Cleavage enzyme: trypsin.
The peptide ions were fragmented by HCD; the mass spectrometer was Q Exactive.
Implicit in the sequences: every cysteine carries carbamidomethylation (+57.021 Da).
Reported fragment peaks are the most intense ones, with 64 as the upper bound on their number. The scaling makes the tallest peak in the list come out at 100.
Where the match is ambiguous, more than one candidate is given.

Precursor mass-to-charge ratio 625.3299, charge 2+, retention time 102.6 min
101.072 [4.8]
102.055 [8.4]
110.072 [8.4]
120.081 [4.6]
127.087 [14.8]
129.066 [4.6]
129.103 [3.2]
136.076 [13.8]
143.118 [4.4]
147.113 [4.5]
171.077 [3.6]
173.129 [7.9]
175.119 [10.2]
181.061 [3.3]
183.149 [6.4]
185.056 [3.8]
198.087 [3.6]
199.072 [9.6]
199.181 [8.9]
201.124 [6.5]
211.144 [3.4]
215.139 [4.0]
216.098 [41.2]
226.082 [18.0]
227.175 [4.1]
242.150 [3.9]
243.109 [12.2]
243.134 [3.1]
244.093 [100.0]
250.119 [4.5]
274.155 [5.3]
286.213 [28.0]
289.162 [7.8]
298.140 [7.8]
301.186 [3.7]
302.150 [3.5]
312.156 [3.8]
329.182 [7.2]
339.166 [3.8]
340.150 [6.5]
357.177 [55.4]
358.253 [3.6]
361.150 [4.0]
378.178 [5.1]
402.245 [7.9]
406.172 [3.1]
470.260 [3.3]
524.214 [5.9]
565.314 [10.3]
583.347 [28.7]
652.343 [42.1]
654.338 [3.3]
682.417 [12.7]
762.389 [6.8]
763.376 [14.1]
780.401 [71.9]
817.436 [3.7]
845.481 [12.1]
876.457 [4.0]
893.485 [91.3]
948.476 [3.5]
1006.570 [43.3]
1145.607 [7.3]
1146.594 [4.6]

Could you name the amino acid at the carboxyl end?
That is arginine (R).

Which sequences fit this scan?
{"NEIIQSYLNR": 0.99}

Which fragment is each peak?
244.093: b2; 893.485: y7; 780.401: y6; 357.177: b3; 1006.570: y8; 652.343: y5; 216.098: a2; 226.082: b2-H2O; 763.376: y6-NH3; 136.076: imm Y; 565.314: y4; 175.119: y1; 199.181: int. II-CO; 102.055: imm E; 402.245: y3; 289.162: y2; 329.182: a3; 762.389: y6-H2O; 340.150: b3-NH3; 101.072: imm Q; 227.175: int. II; 215.139: int. EI-CO; 876.457: y7-NH3; 242.150: int. IQ; 339.166: b3-H2O; 470.260: b4; 243.134: int. EI